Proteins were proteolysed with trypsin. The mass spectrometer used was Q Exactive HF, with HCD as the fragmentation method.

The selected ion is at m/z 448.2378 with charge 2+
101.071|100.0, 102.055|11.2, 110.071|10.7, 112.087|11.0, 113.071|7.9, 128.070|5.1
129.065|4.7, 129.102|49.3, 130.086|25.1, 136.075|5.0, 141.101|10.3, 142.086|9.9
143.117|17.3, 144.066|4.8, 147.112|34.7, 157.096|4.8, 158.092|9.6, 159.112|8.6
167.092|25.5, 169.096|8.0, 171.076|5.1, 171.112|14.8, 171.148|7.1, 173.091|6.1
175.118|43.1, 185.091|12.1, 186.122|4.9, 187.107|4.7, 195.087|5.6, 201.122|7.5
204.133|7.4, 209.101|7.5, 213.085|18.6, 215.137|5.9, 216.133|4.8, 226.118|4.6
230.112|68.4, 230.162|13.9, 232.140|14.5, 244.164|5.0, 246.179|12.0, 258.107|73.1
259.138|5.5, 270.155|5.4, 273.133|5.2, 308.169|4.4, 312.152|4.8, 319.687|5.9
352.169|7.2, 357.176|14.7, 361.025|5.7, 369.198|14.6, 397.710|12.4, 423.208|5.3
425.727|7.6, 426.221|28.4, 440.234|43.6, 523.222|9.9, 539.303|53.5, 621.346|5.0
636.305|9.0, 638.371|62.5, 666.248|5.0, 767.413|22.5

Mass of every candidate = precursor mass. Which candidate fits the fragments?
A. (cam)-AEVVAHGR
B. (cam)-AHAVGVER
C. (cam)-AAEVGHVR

Answer: A
Matched b and y ions by option: 12 for A, 3 for B and 3 for C.

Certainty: 90%
Identified fragments: [(175.12, "y1"), (232.14, "y2"), (369.20, "y3"), (440.23, "y4"), (539.30, "y5"), (270.16, "y5++"), (638.37, "y6"), (319.69, "y6++"), (767.41, "y7"), (129.07, "b1"), (258.11, "b2"), (357.18, "b3"), (158.09, "y1-NH3"), (352.17, "y3-NH3"), (423.21, "y4-NH3"), (621.35, "y6-NH3"), (101.07, "a1"), (230.11, "a2"), (143.12, "int(VA-CO)"), (167.09, "int(HG-CO)"), (171.11, "int(VA)"), (195.09, "int(HG)"), (209.10, "int(AH)"), (308.17, "int(VAH)"), (102.06, "imm. E"), (110.07, "imm. H"), (112.09, "imm. R-NH3")]